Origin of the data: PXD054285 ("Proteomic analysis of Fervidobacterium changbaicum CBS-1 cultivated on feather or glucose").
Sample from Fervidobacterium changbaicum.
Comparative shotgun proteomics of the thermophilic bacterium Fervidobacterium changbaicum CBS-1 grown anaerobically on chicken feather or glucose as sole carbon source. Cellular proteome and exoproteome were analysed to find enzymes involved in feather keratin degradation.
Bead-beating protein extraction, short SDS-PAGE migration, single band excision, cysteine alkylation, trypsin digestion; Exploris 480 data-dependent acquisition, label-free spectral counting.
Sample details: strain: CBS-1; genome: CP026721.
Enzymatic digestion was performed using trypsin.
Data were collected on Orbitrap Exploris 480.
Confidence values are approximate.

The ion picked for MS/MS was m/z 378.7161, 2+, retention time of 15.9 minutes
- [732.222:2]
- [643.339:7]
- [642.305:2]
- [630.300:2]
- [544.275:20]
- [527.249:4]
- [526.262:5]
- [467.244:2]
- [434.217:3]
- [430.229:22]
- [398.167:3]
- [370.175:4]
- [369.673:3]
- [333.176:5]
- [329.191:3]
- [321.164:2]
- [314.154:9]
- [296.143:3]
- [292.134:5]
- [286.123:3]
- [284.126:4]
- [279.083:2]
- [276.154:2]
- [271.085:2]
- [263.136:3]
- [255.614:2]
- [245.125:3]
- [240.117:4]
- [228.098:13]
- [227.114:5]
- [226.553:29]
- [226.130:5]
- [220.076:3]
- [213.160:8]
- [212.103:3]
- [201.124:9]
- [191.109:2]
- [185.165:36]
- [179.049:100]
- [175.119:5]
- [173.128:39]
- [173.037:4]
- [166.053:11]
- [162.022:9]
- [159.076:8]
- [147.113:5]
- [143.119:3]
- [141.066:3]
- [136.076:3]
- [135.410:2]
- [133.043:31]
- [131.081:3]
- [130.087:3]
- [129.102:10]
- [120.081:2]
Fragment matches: a_2 185.17, y_4 430.23, y_5 544.28, y_1-H2O 129.10, b_2 213.16, y_6 643.34, y_1 147.11, y_3 333.18, y_5-H2O 526.26, internal-PGE 284.13, y_5-NH3 527.25, y_1-NH3 130.09, internal-NPGE 398.17, y_2 276.15
Sequences that fit:
1. LVNPGEK 0.99
Chemical formula: C33H57N9O11
Calculated mass: 755.4178 Da
Precursor mass error: -0.1 ppm
Share of listed intensity explained: 28%
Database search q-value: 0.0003
Taxon: Fervidobacterium changbaicum
Observed mass: 755.418 Da
Specificity: one end was not made by the enzyme
Order not shown by the fragments: none